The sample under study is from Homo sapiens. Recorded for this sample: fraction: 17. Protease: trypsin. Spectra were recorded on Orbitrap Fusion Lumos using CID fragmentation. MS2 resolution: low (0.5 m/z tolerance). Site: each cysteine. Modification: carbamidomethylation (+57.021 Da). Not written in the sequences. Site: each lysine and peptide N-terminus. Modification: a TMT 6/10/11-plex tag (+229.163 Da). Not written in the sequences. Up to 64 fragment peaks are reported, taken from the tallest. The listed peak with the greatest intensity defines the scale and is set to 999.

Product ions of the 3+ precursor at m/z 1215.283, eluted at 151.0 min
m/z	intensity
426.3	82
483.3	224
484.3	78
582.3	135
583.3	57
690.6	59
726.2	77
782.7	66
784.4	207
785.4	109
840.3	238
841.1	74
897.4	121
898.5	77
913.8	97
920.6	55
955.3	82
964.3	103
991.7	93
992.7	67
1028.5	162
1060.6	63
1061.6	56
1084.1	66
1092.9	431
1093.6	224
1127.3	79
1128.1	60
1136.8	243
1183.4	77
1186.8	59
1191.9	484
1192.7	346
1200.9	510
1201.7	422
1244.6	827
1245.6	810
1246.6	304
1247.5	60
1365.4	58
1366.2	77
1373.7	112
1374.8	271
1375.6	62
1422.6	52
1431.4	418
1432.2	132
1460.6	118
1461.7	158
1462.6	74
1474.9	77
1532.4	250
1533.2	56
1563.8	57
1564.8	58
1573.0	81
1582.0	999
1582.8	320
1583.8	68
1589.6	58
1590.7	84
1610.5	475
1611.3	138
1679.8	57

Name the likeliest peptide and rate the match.
* ILHTLLASGEDALDFTQESEPSYISDVGPPGR 99%

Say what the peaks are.
426.3 = y(4); 483.3 = y(5); 582.3 = y(6); 784.4 = y(8); 897.4 = y(9); 1244.6 = y(12); 1373.7 = y(13); 1460.6 = y(14); 1589.6 = y(15); 920.6 = b(6); 991.7 = b(7); 1563.8 = b(13); 782.7 = b(13)++; 840.3 = b(14)++; 913.8 = b(15)++; 964.3 = b(16)++; 1028.5 = b(17)++; 1092.9 = b(18)++; 1200.9 = b(20)++; 1191.9 = b(20)-H2O++; 484.3 = y(5) M+1; 583.3 = y(6) M+1; 785.4 = y(8) M+1; 898.5 = y(9) M+1; 992.7 = b(7) M+1; 1245.6 = y(12) M+1; 1564.8 = b(13) M+1

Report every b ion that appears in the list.
b6, b7, b13, b14, b15, b16, b17, b18 and b20.

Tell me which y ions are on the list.
y4, y5, y6, y8, y9, y12, y13, y14 and y15.

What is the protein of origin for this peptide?
Nuclear pore complex protein Nup93 (NUP93, Q8N1F7), residues 144 to 175.